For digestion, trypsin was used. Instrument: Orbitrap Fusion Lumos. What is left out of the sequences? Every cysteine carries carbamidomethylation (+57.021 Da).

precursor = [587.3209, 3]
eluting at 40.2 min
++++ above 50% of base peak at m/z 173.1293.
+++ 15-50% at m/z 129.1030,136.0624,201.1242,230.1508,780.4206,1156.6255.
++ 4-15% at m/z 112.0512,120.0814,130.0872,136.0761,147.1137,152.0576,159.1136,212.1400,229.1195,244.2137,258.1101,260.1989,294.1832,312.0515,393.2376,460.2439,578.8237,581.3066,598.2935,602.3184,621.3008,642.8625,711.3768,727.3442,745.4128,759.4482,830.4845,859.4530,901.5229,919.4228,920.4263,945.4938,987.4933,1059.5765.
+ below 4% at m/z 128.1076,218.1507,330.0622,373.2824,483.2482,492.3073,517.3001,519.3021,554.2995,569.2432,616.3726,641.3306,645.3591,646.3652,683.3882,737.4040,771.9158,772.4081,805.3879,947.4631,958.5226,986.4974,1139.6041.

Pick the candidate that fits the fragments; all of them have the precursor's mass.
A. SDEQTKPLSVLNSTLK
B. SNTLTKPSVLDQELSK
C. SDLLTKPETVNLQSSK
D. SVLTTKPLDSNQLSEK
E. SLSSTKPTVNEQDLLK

The answer is E.

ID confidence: confident
Peak annotations:
129.10  y(1)-H2O
130.09  y(1)-NH3
147.11  y(1)
173.13  a(2)
201.12  b(2)
212.14  int(TK-H2O)
229.12  int(DL)
230.15  int(TK)
258.11  int(EQ)
260.20  y(2)
373.28  y(3)
578.82  y(10)++
616.37  y(5)
642.86  y(11)++
745.41  y(6)
771.92  y(14)-NH3++
780.42  y(14)++
859.45  y(7)
958.52  y(8)
1059.58  y(9)
1139.60  y(10)-NH3
1156.63  y(10)